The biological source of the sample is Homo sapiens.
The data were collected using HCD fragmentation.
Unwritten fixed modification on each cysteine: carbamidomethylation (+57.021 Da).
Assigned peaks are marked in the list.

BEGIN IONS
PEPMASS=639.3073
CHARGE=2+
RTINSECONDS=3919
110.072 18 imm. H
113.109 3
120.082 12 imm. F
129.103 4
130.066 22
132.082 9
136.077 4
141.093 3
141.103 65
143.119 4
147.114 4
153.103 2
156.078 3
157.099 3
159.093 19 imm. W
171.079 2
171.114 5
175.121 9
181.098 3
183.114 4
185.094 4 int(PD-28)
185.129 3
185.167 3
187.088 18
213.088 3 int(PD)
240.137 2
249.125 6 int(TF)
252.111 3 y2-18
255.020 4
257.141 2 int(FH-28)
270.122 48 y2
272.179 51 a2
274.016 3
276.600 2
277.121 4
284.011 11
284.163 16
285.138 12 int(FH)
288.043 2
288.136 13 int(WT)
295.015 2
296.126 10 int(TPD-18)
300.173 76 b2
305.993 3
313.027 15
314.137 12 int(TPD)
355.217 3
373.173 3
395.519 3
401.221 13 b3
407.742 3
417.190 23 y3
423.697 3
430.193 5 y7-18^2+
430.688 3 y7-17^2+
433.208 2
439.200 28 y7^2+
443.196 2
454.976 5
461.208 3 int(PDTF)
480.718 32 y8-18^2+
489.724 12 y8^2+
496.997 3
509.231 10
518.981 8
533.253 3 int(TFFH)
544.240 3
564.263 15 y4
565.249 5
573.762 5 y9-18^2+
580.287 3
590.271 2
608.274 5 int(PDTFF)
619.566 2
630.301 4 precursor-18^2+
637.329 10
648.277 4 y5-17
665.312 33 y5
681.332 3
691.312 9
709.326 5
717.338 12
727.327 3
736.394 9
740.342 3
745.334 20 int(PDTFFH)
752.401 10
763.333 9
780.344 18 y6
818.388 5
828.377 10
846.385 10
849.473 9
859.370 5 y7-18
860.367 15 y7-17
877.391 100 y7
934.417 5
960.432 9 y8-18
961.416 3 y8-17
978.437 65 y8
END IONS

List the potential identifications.
IWTPDTFFHN - firm

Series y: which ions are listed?
y2, y3, y4, y5, y6, y7 and y8.

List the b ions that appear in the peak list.
b2 and b3.

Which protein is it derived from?
Gamma-aminobutyric acid receptor subunit alpha-1 (GABRA1, P14867), residues 121 to 130; number of other genes with the same peptide: 3.